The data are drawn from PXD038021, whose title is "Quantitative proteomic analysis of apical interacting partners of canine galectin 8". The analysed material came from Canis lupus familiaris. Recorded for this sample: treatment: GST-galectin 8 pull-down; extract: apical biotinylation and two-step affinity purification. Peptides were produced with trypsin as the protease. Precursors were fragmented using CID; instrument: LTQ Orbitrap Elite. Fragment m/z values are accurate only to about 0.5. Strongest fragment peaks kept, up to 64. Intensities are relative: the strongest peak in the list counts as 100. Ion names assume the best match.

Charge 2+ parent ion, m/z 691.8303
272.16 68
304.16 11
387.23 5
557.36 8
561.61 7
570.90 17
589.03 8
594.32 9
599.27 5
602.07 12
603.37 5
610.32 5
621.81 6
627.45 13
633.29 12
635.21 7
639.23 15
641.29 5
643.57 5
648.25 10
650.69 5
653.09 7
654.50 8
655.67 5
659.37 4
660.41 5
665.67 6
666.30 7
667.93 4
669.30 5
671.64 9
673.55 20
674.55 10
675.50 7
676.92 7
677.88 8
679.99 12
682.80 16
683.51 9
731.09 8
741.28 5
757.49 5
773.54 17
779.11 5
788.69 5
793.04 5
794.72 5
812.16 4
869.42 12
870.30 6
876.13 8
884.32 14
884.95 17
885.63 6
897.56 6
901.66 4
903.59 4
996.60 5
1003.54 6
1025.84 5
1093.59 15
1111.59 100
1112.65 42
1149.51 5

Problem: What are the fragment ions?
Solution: 272.16 y2 | 387.23 y3 | 557.36 y5 | 773.54 y7 | 1003.54 y9 | 570.90 y10++ | 610.32 b5 | 897.56 b8 | 996.60 b9 | 1111.59 b10 | 1093.59 b10-H2O | 869.42 a8 | 682.80 precursor-H2O++ | 1112.65 b10 isotope

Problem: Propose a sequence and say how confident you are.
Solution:
1) IEHTETDAVDPR (0.99)

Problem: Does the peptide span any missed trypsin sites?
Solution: None.

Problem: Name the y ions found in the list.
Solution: y2, y3, y5, y7, y9 and y10.

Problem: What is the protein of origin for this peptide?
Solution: Transmembrane protein 63B (TMEM63B, A0A8C0S5C4), residues 730 to 741.